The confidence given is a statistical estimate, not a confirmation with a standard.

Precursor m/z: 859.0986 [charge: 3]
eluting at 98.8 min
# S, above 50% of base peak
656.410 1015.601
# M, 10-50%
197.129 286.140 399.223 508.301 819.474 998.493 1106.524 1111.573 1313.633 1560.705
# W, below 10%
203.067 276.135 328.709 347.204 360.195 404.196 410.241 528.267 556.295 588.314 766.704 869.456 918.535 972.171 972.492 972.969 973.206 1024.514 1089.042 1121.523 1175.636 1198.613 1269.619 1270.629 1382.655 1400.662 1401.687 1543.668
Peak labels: 197.129: int(PV), 203.067: int(SD), 286.140: b2+, 328.709: y6++, 347.204: y3+, 360.195: int(PVY), 399.223: b3+, 410.241: y7++, 508.301: y9++, 528.267: b4+, 556.295: b9++, 588.314: y10++, 656.410: y6+, 819.474: y7+, 869.456: b7+, 918.535: y8+, 998.493: b8+, 1015.601: y9+, 1024.514: y18++, 1089.042: y19++, 1106.524: b19-NH3++, 1111.573: b9+, 1175.636: y10+, 1198.613: b10+, 1313.633: b11+, 1382.655: b12-H2O+, 1400.662: b12+, 1543.668: b13-NH3+, 1560.705: b13+
Proposed peptides:
1. [+43.0058]-ELLEANREISDSC[+57.0215]PVYPVITAR: very high, 99%
PTMs: carbamylation on the N-terminus and carbamidomethylation on C13
Protein match: Zinc finger protein 106 (ZNF106, Q9H2Y7)
Location: 1226-1247
Taxon: Homo sapiens

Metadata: Species of origin: Homo sapiens. Recorded for this sample: strain: U2OS; treatment: hydroxyurea; time: 24 h; extract: His10-SUMO-2 conjugate purification (denaturing). Proteins were cut into peptides with trypsin. Note that fragmentation was by HCD.